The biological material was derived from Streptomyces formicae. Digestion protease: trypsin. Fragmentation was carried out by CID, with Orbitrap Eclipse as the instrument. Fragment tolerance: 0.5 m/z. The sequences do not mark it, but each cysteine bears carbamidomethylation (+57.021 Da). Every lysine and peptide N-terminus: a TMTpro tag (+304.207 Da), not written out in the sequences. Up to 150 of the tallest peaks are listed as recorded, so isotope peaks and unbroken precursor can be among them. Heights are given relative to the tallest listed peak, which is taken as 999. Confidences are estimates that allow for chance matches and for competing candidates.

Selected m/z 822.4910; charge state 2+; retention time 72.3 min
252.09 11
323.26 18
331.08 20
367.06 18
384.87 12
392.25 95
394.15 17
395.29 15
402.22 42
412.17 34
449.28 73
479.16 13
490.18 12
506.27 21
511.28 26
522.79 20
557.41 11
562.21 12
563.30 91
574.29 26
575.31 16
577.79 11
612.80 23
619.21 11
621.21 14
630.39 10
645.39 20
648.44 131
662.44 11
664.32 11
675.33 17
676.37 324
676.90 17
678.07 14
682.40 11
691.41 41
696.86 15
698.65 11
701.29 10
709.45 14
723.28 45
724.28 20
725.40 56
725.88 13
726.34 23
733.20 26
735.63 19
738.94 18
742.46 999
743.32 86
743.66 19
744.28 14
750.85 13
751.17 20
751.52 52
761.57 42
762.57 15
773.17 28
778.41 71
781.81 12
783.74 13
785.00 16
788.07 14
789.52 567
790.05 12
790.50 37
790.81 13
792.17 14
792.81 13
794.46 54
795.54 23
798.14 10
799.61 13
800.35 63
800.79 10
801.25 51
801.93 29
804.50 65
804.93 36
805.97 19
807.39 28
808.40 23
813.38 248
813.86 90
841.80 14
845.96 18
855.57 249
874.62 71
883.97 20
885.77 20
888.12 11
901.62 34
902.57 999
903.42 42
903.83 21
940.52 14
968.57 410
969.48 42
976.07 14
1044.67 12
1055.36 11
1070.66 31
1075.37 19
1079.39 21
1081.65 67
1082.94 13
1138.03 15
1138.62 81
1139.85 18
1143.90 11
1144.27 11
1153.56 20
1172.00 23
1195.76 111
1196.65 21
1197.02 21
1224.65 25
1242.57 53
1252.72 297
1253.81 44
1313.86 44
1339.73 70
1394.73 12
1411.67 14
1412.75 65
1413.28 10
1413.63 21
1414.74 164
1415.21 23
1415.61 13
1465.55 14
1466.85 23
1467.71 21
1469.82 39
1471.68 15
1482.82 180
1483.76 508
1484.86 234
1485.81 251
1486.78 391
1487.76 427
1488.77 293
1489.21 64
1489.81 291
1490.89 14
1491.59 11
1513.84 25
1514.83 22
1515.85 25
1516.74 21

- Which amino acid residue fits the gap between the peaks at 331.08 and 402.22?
  The spacing comes out at 71.14. That corresponds to alanine (A), residue mass 71.04.

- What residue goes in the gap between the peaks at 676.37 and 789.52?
  Measured gap 113.15 versus residue mass 113.08: a match to leucine or isoleucine (L/I).

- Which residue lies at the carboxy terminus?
  R, that is, arginine.

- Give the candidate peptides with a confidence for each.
  SGGGILIPATAAVGR
Match probability: 0.99

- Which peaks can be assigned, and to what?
  742.46: y8 | 902.57: b7 | 789.52: b6 | 968.57: y10 | 676.37: b5 | 1252.72: y14 | 855.57: y9 | 813.38: parent-H2O(2+) | 648.44: a5 | 1195.76: y13 | 392.25: b1 | 563.30: b4 | 743.32: y8 isotope | 1138.62: y12 | 449.28: b2 | 874.62: a7 | 1081.65: y11 | 1412.75: b13 | 725.40: y8-NH3 | 1313.86: b12 | 1253.81: y14 isotope | 402.22: y4 | 969.48: y10 isotope | 761.57: a6 | 903.42: b7 isotope | 1469.82: b14 | 1070.66: b9 | 574.29: y6 | 1224.65: b11-H2O | 1196.65: y13 isotope | 506.27: b3 | 331.08: y3

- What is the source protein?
  10 kDa chaperonin (KY5_3033c, A0A291Q8K8), residues 44 to 58 (not unique: other genes encoding it, 1).